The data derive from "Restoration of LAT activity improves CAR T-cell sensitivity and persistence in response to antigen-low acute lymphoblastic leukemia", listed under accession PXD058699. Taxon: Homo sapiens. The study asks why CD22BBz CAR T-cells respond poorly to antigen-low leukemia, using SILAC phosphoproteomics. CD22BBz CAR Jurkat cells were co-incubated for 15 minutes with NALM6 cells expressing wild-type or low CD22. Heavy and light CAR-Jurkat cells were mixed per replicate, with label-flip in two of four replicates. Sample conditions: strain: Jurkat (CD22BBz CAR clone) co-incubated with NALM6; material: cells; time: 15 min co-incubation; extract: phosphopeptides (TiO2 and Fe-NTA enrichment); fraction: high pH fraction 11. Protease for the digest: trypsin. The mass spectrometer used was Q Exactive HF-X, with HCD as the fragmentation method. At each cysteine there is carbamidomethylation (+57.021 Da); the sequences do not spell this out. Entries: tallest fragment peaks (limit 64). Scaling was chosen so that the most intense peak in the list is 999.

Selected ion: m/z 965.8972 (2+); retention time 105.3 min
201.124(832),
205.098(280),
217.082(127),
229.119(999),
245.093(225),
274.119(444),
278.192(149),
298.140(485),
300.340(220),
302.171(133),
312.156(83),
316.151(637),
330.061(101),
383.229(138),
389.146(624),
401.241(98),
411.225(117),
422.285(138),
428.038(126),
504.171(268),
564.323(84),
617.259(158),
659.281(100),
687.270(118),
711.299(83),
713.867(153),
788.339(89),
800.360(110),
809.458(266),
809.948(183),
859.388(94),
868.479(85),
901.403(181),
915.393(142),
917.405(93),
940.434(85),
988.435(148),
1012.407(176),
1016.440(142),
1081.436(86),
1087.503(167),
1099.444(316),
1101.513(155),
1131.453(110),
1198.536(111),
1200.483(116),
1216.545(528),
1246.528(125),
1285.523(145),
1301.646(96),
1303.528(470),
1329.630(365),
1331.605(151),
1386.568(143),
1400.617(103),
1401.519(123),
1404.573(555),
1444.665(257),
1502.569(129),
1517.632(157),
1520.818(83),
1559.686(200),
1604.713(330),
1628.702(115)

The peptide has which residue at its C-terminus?
Residue: tryptophan (W).

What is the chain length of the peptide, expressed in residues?
16 residues in total.

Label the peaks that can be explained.
y1 205.098, y11 1401.519, y12 1502.569, b2 229.119, b3 316.151, b10 1087.503, b11 1216.545, b12 1329.630, b13 1444.665, b14 1559.686, y2-H3PO4 274.119, y3-H3PO4 389.146, y4-H3PO4 504.171, y5-H3PO4 617.259, y8-H3PO4 1012.407, y9-H3PO4 1099.444, y11-H3PO4 1303.528, y12-H3PO4 1404.573, y13-H3PO4 1517.632, y14-H3PO4 1604.713, b3-H2O 298.140, b4-H2O 411.225, b9-H2O 940.434, b11-H2O 1198.536, b15-H3PO4 1628.702, a2 201.124, a12 1301.646, int ES 217.082, int SLT 302.171

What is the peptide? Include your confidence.
VESLTGFSHEELDDS(+79.97)W
P(correct): 0.99

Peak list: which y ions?
y1, y11 and y12.

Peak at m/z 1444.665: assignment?
Ion: b13. m/z: 1444.665. Corresponds to the first 13 residues (VESLTGFSHEELD), charge 1+.